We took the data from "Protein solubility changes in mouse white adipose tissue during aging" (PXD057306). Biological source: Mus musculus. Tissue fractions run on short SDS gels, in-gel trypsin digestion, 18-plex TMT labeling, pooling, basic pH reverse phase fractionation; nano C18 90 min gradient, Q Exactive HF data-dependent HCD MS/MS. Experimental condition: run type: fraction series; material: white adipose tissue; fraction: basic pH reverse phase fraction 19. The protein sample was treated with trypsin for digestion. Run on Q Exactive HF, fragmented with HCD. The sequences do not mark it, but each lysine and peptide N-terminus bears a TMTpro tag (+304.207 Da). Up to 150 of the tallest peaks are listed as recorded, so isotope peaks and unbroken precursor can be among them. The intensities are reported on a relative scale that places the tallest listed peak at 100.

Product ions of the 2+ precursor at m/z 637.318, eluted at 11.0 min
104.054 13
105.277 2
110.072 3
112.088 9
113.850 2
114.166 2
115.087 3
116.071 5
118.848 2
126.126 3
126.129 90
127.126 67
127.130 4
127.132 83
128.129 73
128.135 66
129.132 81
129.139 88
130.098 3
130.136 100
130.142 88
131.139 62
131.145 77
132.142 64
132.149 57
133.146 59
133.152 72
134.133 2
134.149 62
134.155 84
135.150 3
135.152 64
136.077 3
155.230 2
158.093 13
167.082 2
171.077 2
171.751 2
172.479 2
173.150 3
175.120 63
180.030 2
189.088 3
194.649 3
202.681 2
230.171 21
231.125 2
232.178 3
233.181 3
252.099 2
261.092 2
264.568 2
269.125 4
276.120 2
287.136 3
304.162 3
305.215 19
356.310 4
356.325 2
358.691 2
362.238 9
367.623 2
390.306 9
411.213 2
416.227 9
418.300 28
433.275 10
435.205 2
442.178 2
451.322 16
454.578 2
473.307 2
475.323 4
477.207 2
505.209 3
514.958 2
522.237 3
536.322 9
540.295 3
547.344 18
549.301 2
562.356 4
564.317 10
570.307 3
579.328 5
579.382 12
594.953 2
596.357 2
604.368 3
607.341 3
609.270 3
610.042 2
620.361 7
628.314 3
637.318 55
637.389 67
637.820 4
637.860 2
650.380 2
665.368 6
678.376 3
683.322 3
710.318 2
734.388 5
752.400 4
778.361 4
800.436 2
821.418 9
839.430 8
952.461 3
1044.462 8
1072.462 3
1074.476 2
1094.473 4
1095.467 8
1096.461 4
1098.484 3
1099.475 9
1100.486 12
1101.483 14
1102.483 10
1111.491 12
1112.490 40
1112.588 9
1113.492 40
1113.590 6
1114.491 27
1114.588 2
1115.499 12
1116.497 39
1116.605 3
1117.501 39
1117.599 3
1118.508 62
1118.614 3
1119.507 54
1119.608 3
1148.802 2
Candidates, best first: {"GAMTSSMER": 0.99}
Modified residues: only the fixed ones | Formula: C44[13C]7H89N13[15N]2O18S2 | Cleavages seen: 8 of 8 | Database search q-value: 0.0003 | From protein: Myelin expression factor 2 (Myef2, Q8C854) | Protein positions: 398-406
Labelled peaks: 104.054: Imm-M | 112.088: Imm-R-NH3 | 126.126: tag reporter | 126.129: tag reporter | 127.126: tag reporter | 127.130: tag reporter | 127.132: tag reporter | 128.129: tag reporter | 128.135: tag reporter | 129.132: tag reporter | 129.139: tag reporter | 130.136: tag reporter | 130.142: tag reporter | 131.139: tag reporter | 131.145: tag reporter | 132.142: tag reporter | 132.149: tag reporter | 133.146: tag reporter | 133.152: tag reporter | 134.149: tag reporter | 134.155: tag reporter | 135.150: tag reporter | 135.152: tag reporter | 158.093: y1-NH3 | 175.120: y1 | 276.120: internal-TSS | 287.136: y2-NH3 | 304.162: y2 | 305.215: whole tag | 362.238: b1 | 433.275: b2 | 435.205: y3 | 505.209: y4-NH3 | 522.237: y4 | 536.322: a3 | 564.317: b3 | 609.270: y5 | 628.314: precursor-H2O(2+) | 637.318: precursor(2+) | 637.820: precursor(2+)+i | 665.368: b4 | 710.318: y6 | 734.388: b5-H2O | 752.400: b5 | 821.418: b6-H2O | 839.430: b6 | 952.461: b7-H2O